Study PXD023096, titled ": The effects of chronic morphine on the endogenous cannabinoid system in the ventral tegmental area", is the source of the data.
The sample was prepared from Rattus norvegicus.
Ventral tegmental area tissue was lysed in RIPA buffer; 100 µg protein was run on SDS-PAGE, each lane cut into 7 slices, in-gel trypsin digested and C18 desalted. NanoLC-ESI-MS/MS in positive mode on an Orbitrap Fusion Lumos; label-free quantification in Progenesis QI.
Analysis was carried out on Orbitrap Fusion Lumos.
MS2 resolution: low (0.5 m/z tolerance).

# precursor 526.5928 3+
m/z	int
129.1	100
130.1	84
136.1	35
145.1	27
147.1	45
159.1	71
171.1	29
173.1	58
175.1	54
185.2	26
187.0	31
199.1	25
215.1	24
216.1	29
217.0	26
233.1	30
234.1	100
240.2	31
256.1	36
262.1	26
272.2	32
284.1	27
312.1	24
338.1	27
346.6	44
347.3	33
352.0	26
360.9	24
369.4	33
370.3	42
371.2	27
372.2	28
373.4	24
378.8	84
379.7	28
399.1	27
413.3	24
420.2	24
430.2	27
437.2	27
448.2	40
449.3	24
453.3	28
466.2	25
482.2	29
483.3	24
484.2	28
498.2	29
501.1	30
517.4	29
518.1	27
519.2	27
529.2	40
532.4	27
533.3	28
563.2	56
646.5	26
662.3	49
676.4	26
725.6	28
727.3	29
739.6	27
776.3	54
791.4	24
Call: EKNM(+15.99)PWNVDTLSK, probability 0.98
Modified residues: oxidation on M4; Chemical formula: C68H108N18O23S; Backbone bonds with an ion: 9 of 12; Neutral mass: 1576.757 Da
Peak annotations: y(1) at 147.1, imm W at 159.1, y(2)-H2O at 216.1, y(2) at 234.1, y(3) at 347.3, b(3) at 372.2, y(4) at 448.2, y(8)^2 at 482.2, y(5) at 563.2, y(6) at 662.3, y(7) at 776.3